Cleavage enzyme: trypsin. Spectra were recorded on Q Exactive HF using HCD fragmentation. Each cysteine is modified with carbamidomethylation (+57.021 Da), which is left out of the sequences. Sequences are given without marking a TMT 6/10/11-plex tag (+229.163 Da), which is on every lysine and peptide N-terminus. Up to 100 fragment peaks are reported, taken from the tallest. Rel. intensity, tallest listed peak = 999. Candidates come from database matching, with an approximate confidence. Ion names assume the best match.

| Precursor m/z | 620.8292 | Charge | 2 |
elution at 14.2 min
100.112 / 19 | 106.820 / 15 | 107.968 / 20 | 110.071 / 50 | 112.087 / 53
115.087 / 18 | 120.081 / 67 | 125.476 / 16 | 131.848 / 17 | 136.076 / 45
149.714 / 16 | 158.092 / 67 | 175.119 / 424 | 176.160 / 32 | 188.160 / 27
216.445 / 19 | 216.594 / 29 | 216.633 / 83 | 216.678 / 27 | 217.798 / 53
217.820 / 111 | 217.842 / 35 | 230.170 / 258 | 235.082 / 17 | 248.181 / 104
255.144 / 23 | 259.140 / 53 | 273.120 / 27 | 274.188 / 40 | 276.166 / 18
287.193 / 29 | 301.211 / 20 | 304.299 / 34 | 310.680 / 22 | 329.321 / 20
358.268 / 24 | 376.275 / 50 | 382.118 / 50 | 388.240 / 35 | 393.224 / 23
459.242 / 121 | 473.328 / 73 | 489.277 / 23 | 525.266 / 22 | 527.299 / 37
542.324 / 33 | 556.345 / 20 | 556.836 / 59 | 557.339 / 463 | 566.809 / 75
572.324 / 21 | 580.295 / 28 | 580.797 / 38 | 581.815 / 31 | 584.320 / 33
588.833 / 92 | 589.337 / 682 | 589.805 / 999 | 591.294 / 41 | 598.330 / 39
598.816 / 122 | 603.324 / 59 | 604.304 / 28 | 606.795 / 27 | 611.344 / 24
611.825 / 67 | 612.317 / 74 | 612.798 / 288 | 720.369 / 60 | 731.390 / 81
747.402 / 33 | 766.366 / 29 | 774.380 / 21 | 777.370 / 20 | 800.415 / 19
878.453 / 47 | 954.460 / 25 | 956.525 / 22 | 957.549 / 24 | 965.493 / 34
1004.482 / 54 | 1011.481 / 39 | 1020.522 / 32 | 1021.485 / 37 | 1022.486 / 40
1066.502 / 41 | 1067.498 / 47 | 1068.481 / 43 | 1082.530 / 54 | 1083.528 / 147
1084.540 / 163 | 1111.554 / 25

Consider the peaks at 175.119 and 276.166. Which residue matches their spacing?
The two peaks differ by 101.047; this matches threonine (T), residue mass 101.048.

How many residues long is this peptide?
Residues: 9.

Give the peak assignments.
175.119: y1
230.170: whole tag
731.390: b5
612.317: parent-NH3++
158.092: y1-NH3
120.081: Imm-F
611.825: parent-H2O++
603.324: b4
112.087: Imm-R-NH3
259.140: y2-NH3
878.453: b6
388.240: b2
965.493: b7
287.193: b1
954.460: y8
276.166: y2

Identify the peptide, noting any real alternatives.
  GTTNQFSTR (prob. 0.99)